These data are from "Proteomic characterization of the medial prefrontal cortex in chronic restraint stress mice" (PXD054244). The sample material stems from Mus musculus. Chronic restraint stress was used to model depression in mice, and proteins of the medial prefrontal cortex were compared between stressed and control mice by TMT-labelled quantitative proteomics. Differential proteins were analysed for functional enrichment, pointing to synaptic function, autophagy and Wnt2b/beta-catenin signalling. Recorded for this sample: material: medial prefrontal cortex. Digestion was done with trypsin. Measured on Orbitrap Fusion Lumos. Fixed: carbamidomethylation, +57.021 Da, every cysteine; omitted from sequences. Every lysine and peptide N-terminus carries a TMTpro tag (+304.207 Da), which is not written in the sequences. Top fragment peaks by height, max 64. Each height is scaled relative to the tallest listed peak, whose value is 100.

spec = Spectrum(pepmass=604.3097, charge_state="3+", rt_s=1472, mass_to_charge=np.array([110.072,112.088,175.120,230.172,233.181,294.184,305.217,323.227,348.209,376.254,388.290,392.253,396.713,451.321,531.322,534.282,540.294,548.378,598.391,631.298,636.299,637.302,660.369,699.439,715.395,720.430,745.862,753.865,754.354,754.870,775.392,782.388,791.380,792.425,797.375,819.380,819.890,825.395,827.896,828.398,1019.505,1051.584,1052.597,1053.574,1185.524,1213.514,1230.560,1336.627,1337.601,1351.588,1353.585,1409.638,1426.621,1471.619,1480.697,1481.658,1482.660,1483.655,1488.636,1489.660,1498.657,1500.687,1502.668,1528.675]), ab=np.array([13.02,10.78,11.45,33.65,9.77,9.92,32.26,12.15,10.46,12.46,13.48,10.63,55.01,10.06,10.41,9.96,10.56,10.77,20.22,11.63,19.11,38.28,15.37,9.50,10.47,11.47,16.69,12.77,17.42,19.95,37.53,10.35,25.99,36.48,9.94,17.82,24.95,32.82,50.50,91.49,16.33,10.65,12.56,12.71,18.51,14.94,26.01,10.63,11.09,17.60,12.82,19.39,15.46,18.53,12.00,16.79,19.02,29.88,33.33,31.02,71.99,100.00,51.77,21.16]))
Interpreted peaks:
* 598.39 = y2
* 699.44 = y3
* 1019.51 = y5
* 392.25 = b1
* 792.43 = b4
* 396.71 = b4(2+)
* 1213.51 = b7
* 531.32 = b2-17
* 660.37 = b3-17
* 775.39 = b4-17
* 112.09 = R-17 immonium
* 305.22 = whole tag
Suggested sequence: SREDCCTKF
How sure: 99%
Monoisotopic mass: 1809.8999 Da
Matched intensity: 19%
Bonds covered: 4 of 8
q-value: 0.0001
Source protein: Isoform 2 of Neuronal membrane glycoprotein M6-b (Gpm6b, P35803-2)
Location: 297-305
Order taken from the database: R2-D4, K8-F9